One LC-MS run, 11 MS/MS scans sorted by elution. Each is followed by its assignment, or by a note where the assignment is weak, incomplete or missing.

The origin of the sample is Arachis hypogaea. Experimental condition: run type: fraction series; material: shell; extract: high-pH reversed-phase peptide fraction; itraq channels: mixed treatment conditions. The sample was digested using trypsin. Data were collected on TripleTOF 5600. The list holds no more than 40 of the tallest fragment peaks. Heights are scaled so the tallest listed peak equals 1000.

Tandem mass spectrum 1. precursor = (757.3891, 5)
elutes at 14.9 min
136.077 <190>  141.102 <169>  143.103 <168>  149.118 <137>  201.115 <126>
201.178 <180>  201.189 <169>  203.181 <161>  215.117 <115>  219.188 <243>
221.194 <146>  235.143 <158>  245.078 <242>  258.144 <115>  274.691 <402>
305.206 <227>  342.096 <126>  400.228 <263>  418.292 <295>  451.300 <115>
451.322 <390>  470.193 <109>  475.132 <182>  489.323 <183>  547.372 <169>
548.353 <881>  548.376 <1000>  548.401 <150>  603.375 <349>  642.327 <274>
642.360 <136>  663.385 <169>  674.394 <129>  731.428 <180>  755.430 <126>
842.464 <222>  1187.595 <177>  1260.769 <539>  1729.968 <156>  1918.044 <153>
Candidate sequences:
* [iTRAQ8plex]-LANAGPK[iTRAQ8plex]PESSSVAQDDEDVDETGVDPK[iTRAQ8plex], 90%
PTMs: an iTRAQ 8-plex tag on the N-terminus, an iTRAQ 8-plex tag on K7 and an iTRAQ 8-plex tag on K28
Molecular formula: C139[13C]21H260N41[15N]3O60
Mass error: -4.5 ppm
Backbone bonds with an ion: 9 of 27
Assigned peaks:
- 258.144: int. SVA
- 274.691: y2^2
- 418.292: b1
- 451.322: y1
- 475.132: int. DDED
- 489.323: b2
- 548.376: y2
- 603.375: b3
- 663.385: y3
- 731.428: b5
- 1260.769: b7
- 1729.968: b12-H2O
- 1918.044: b14

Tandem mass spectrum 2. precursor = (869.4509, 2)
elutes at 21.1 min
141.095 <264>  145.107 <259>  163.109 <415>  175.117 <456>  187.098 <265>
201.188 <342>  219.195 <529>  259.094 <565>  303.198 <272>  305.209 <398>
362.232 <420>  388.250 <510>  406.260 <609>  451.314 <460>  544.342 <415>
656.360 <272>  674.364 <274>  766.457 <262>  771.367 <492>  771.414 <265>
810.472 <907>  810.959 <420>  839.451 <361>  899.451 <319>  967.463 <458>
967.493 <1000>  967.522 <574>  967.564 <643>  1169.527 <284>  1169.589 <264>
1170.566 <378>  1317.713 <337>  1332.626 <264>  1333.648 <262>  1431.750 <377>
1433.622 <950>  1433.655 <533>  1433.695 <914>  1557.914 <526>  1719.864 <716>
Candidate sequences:
* [iTRAQ8plex]-TYSN[Deamidated]QMTFATIR, 50%
* [iTRAQ8plex]-TYSNQ[Deamidated]MTFATIR, 25%
* none of these, 25%
The site of the modification is ambiguous.
Assigned peaks (best match):
- 175.117: y1
- 406.260: b1
- 656.360: b3
- 839.451: y7
- 899.451: b5
- 967.493: y8
- 1332.626: y11
- 1433.655: b10-NH3

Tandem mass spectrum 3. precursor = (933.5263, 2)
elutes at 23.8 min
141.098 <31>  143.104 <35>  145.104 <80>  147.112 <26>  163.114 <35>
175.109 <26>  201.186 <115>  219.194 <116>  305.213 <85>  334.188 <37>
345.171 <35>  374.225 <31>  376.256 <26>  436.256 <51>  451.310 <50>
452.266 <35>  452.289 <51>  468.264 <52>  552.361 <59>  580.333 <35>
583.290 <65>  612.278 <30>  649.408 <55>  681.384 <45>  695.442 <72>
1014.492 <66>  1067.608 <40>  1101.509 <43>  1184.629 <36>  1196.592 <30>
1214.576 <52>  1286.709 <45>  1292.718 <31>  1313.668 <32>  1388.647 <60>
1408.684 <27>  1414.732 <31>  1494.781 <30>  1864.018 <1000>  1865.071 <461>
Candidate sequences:
* [iTRAQ8plex]-FQTMSDSIVTK[iTRAQ8plex] as its M+1 isotope, 90%
PTMs: an iTRAQ 8-plex tag on the N-terminus and an iTRAQ 8-plex tag on K11
Molecular formula: C68[13C]14H137N19[15N]2O25S
Backbone bonds with an ion: 8 of 10
Source protein: Heat shock factor-binding protein (Ahy_A06g027029, A0A445CME2)
Protein's organism: Arachis hypogaea
Assigned peaks:
- 305.213: intact tag
- 451.310: y1
- 452.289: b1
- 552.361: y2
- 580.333: b2
- 681.384: b3
- 1014.492: b6
- 1101.509: b7
- 1184.629: y8
- 1196.592: b8-H2O
- 1214.576: b8
- 1313.668: b9
- 1414.732: b10

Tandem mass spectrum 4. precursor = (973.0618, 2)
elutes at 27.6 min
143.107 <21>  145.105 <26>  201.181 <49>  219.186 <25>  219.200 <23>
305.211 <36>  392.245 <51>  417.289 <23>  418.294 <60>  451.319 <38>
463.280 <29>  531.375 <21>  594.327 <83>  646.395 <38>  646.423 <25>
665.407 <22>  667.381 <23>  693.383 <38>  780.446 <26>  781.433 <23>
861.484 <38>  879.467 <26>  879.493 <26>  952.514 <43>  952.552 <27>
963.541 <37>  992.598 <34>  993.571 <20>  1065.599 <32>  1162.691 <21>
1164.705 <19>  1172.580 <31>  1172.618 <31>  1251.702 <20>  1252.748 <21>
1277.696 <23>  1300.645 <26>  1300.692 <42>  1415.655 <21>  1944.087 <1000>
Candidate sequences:
* [iTRAQ8plex]-SAMVSVIGLDSEK[iTRAQ8plex] as its M+1 isotope, 99%
PTMs: an iTRAQ 8-plex tag on the N-terminus and an iTRAQ 8-plex tag on K13
Molecular formula: C70[13C]14H146N20[15N]2O27S
Backbone bonds with an ion: 9 of 12
Assigned peaks:
- 305.211: intact tag
- 392.245: b1
- 451.319: y1
- 463.280: b2
- 594.327: b3
- 667.381: y3
- 693.383: b4
- 861.484: b6-H2O
- 879.493: b6
- 952.514: y6
- 963.541: p-H2O^2
- 1065.599: y7
- 1162.691: b9
- 1251.702: y9
- 1277.696: b10
- 1944.087: p

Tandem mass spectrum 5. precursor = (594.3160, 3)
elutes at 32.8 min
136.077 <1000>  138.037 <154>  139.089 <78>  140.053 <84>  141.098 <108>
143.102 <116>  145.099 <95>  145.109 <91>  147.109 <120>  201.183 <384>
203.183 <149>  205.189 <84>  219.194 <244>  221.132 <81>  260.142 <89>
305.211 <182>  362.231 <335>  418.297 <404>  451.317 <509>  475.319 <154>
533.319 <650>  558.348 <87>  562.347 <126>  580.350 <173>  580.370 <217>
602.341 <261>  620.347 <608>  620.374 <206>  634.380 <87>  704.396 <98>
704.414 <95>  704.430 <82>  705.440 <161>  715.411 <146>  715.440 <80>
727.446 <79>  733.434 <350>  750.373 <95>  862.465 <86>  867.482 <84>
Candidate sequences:
* [iTRAQ8plex]-GITQYYAFVEER as its M+1 isotope, 70%
* none of these, 30%
Assigned peaks:
- 136.077: Imm-Y
- 305.211: intact tag
- 362.231: b1
- 475.319: b2
- 558.348: b3-H2O
- 704.414: b4
- 750.373: y6
- 867.482: b5

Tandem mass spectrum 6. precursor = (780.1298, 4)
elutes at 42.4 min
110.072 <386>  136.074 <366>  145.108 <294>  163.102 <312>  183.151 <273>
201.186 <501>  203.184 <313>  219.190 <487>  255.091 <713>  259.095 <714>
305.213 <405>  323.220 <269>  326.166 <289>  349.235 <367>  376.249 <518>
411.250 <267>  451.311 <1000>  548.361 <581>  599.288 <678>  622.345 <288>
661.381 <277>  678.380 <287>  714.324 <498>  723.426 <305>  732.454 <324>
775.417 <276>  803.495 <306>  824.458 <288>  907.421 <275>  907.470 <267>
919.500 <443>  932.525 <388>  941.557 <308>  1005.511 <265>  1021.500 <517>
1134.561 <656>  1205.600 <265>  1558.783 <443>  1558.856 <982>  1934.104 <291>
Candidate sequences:
* [iTRAQ8plex]-ASGTGDNNLAPLDLQTPTAFDN[Deamidated]NYFR, 85%
* none of these, 15%
PTMs: an iTRAQ 8-plex tag on the N-terminus and deamidation on N22
Molecular formula: C129[13C]7H205N36[15N]O47
Mass error: -3.0 ppm
Backbone bonds with an ion: 7 of 25
Assigned peaks:
- 136.074: Imm-Y
- 305.213: intact tag
- 376.249: b1
- 599.288: y4
- 678.380: b5
- 714.324: y5
- 1021.500: b8
- 1134.561: b9
- 1205.600: b10

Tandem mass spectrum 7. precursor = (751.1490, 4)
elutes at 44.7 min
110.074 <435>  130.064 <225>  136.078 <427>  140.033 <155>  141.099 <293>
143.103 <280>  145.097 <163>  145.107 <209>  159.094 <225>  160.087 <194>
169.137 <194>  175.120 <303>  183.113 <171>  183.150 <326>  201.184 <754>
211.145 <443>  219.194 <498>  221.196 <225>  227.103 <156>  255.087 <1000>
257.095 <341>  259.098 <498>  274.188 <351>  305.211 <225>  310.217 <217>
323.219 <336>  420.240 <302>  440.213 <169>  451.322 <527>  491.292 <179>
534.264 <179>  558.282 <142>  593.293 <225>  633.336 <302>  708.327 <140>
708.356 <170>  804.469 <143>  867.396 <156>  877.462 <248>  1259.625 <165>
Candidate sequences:
* [iTRAQ8plex]-WIESENK[iTRAQ8plex]VEPVNFLDAEFAR, 50%
* none of these, 50%
Assigned peaks:
- 159.094: Imm-W
- 175.120: y1
- 305.211: intact tag
- 491.292: b1
- 593.293: y5
- 708.327: y6

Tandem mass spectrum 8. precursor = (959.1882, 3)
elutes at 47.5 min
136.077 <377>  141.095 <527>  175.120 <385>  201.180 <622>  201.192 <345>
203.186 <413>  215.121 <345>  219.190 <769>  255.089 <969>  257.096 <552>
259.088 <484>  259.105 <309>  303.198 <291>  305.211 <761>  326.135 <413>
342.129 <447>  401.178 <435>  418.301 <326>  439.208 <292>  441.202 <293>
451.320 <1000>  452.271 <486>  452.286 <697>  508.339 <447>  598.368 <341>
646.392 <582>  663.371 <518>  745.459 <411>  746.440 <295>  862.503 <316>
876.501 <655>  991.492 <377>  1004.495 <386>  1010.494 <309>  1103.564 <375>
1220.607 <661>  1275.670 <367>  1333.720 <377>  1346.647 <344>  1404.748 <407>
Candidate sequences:
* [iTRAQ8plex]-LNNVMDTQIAYALIDEQEGK[iTRAQ8plex] as its M+2 isotope, 55%
* [iTRAQ8plex]-LNNVMDTQIAYALIDEQ[Deamidated]EGK[iTRAQ8plex] as its M+1 isotope, 35%
A deamidated peptide is hard to tell from a heavier isotope of the unmodified one.
Assigned peaks (best match):
- 136.077: Imm-Y
- 418.301: b1
- 451.320: y1
- 508.339: y2
- 646.392: b3
- 745.459: b4
- 876.501: b5
- 991.492: y6-H2O
- 1220.607: b8
- 1333.720: b9
- 1404.748: b10

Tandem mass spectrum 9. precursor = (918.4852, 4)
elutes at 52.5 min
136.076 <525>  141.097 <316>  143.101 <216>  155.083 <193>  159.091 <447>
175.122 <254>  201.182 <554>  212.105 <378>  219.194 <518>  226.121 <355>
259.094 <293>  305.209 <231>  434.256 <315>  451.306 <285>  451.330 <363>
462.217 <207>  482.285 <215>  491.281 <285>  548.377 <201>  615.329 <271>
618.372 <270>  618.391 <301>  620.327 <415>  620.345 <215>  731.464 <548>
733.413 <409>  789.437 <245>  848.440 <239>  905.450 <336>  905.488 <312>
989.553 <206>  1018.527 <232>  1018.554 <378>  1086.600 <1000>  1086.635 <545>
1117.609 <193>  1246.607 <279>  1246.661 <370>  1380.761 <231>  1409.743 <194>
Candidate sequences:
* [iTRAQ8plex]-WEIN[Deamidated]GLVEYVTGGPQPGGMFFPVTHGIHAVR, 90%
PTMs: an iTRAQ 8-plex tag on the N-terminus and deamidation on N4
Molecular formula: C163[13C]7H252N43[15N]O45S
Mass error: +11.1 ppm
Backbone bonds with an ion: 15 of 30
Assigned peaks:
- 136.076: Imm-Y
- 159.091: Imm-W
- 175.122: y1
- 305.209: intact tag
- 482.285: y4
- 491.281: b1
- 620.327: b2
- 733.413: b3
- 789.437: y7
- 848.440: b4
- 905.450: b5
- 989.553: y9
- 1018.554: b6
- 1086.600: y10
- 1117.609: b7
- 1246.661: b8
- 1380.761: y12
- 1409.743: b9

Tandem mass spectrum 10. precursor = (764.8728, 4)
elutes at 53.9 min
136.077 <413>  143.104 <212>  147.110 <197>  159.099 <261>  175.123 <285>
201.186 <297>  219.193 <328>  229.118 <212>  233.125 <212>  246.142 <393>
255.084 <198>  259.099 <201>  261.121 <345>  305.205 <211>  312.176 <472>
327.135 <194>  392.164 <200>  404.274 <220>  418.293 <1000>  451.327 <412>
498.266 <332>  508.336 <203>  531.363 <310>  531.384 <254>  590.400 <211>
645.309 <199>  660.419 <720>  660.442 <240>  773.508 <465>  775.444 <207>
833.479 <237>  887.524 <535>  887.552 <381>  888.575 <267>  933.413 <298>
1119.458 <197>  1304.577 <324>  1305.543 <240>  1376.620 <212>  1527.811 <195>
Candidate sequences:
* [iTRAQ8plex]-IIEINPYMLGTMAGGAADC[Carbamidomethyl]QFWHR as its M+1 isotope, 90%
PTMs: an iTRAQ 8-plex tag on the N-terminus and carbamidomethylation on C19
Molecular formula: C129[13C]7H207N36[15N]O37S3
Backbone bonds with an ion: 10 of 23
Assigned peaks:
- 136.077: Imm-Y
- 312.176: y2
- 392.164: int. PYM
- 418.293: b1
- 498.266: y3
- 531.384: b2
- 660.419: b3
- 773.508: b4
- 887.552: b5
- 933.413: y6
- 1119.458: y8
- 1304.577: y11

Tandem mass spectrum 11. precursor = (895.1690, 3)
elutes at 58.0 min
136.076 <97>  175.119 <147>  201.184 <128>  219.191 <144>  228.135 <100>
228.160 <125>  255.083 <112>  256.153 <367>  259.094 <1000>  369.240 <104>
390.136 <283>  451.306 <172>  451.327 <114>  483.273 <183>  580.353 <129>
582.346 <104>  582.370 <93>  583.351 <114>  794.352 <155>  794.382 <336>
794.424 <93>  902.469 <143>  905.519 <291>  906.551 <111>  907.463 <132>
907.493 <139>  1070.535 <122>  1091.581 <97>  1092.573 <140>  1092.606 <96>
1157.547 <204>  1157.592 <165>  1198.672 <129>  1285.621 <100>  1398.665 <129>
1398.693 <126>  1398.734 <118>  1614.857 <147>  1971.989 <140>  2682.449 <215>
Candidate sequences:
* [iTRAQ8plex]-TERPLPAEVMADIEDIFK[iTRAQ8plex] as its M+1 isotope, 55%
* none of these, 45%
Assigned peaks:
- 451.327: y1
- 1198.672: b8
- 1614.857: b12
- 1971.989: b15
- 2682.449: p